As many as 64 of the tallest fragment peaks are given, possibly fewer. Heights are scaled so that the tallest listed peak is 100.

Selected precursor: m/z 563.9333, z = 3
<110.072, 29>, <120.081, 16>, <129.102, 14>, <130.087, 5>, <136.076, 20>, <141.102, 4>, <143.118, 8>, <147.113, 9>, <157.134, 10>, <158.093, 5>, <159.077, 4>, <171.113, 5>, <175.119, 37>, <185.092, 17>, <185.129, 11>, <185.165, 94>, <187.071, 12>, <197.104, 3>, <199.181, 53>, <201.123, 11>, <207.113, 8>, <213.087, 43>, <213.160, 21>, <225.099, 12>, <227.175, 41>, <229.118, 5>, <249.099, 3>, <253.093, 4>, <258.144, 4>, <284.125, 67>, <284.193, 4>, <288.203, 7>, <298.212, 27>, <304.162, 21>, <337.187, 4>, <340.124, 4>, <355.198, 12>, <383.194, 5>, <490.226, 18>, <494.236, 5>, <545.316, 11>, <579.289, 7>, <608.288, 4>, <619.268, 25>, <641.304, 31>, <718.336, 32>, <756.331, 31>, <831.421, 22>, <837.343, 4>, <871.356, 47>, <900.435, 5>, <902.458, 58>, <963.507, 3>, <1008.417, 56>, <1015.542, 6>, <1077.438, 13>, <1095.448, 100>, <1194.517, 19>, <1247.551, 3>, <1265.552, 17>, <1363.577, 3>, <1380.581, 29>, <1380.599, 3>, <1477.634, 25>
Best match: LVPDAVSHDDFW(kyn)ER
P(correct): 90%
Not ruled out: none
PTMs: oxidation to kynurenine on W12
Molecular formula: C75H108N20O25
Calculated monoisotopic mass: 1688.7794 Da
Precursor mass error: -0.8 ppm
Intensity explained: 64%
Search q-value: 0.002
Measured neutral mass: 1688.778 Da
Matched peaks:
immonium H	110.072
immonium F	120.081
int. AV-CO	143.118
y1-NH3	158.093
int. DA-CO	159.077
int. AV	171.113
y1	175.119
int. PD-CO	185.092
a2	185.165
int. DA	187.071
int. SH-CO	197.104
int. PD	213.087
b2	213.160
int. SH	225.099
int. HD	253.093
int. AVS	258.144
int. PDA	284.125
y2	304.162
int. SHD	340.124
int. VPDA	383.194
y3	494.236
y4	641.304
y5	756.331
y6	871.356
y7	1008.417
y8-H2O	1077.438
y8	1095.448
y9	1194.517
y10-H2O	1247.551
y10	1265.552
y11	1380.581
y12	1477.634

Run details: The study covers Spodoptera frugiperda and Trichoplusia ni. Recorded for this sample: strain: Sf21; material: cells; extract: tryptic peptides, high pH reversed-phase prefractionated; method: MaxQuant Andromeda peak list, HCD FTMS. The protease here was trypsin. Multiply charged fragments may be listed at their singly charged m/z, since the data were charge-deconvoluted.